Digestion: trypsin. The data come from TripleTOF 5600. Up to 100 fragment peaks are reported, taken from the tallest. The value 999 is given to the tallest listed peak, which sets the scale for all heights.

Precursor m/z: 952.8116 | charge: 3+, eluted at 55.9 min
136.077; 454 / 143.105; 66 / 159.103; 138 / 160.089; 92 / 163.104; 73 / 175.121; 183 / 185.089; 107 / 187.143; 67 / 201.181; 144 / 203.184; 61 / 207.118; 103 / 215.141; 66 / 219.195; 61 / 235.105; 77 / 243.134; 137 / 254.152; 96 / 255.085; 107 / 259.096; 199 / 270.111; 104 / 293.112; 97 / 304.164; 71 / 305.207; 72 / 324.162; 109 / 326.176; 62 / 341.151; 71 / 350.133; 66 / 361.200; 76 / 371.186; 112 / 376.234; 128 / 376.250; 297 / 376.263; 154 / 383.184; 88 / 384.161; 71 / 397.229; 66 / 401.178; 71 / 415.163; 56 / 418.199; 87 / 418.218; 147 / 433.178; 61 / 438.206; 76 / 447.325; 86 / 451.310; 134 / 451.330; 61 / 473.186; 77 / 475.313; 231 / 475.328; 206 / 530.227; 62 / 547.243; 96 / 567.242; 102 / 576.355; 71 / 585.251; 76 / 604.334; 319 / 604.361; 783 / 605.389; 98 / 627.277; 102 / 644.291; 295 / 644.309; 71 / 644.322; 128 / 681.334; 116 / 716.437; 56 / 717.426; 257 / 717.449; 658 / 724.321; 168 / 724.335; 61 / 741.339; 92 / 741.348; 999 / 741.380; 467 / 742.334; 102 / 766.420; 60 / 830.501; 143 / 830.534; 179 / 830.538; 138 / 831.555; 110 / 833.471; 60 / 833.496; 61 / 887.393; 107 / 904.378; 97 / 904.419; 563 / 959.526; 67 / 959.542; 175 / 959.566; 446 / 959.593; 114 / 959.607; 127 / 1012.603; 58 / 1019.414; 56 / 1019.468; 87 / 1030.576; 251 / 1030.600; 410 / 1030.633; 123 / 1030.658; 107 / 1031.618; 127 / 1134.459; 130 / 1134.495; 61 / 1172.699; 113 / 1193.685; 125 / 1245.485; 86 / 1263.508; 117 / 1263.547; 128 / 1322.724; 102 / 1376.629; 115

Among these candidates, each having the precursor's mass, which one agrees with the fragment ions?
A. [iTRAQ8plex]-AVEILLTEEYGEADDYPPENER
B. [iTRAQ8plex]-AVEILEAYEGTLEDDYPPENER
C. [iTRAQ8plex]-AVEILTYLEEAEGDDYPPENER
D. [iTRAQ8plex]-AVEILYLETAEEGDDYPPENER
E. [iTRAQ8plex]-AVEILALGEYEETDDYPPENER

B

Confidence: 0.99
What each peak is:
- y1 +R, 175.121
- y2 +E, 304.164
- y3 +N, 418.199
- y4 +E, 547.243
- y5 +P, 644.291
- y6 +P, 741.348
- y6²⁺, 371.186
- y7 +Y, 904.419
- y9 +DD, 1134.459
- y10 +E, 1263.508
- b1 +[iTRAQ8plex]-A, 376.250
- b2 +V, 475.313
- b3 +E, 604.361
- b4 +I, 717.449
- b5 +L, 830.534
- b6 +E, 959.566
- b7 +A, 1030.600
- b8 +Y, 1193.685
- b9 +E, 1322.724
- y3-NH3, 401.178
- y4-NH3, 530.227
- y5-NH3, 627.277
- y6-NH3, 724.321
- y7-NH3, 887.393
- y10-H2O, 1245.485
- b7-H2O, 1012.603
- a2, 447.325
- a3, 576.355
- TL-CO internal, 187.143
- TL internal, 215.141
- AY internal, 235.105
- EI internal, 243.134
- YE internal, 293.112
- YEG internal, 350.133
- LEDD internal, 473.186
- PPENE internal, 567.242
- immonium Y, 136.077